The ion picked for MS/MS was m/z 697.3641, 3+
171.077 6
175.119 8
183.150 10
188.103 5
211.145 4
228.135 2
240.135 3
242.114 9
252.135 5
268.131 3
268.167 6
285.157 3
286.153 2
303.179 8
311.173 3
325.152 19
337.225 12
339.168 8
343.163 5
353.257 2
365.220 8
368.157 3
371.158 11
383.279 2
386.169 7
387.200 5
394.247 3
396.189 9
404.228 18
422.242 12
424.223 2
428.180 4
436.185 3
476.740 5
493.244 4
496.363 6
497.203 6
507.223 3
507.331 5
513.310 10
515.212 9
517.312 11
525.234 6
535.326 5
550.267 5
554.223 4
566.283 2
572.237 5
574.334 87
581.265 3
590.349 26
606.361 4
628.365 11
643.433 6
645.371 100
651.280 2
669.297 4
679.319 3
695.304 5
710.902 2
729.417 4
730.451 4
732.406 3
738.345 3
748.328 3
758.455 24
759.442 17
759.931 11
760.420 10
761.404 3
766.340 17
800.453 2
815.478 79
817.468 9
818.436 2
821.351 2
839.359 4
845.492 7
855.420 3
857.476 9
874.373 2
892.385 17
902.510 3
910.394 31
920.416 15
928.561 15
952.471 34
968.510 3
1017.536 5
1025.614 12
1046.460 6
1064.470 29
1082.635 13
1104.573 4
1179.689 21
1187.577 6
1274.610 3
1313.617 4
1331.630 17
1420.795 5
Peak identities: 383.279 (b_3), 496.363 (b_4), 513.310 (y_5-H2O), 628.365 (y_6), 643.433 (b_5), 729.417 (y_7), 800.453 (y_8), 845.492 (b_7), 857.476 (y_9), 902.510 (b_8), 968.510 (y_10-H2O), 1017.536 (b_9), 1104.573 (b_10)
ID: RLLLFSDGN[Deamidated]SQ[Deamidated]GATPAAIEK
Est. probability: 0.85
Not ruled out: RLLLFSDGN[Deamidated]SQGATPAAIEK picked at isotope +1 [0.05]
Modified residues: deamidation on N9 and deamidation on Q11; Elemental formula: C91H148N24O32; Mass error: +0.6 ppm; Explained intensity: 7%; Cleavages seen: 11 of 19; From protein: Collagen alpha-1(VI) chain (COL6A1, P12109); Stretches of unproven order: R1-L3, S6-D7, P15-K20

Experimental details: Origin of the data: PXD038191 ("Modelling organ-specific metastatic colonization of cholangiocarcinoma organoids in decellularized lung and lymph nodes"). The sample under study is from Homo sapiens. Recorded for this sample: material: decellularized lung tissue. The proteins were cleaved with trypsin. Run on Orbitrap Fusion Lumos, fragmented with HCD.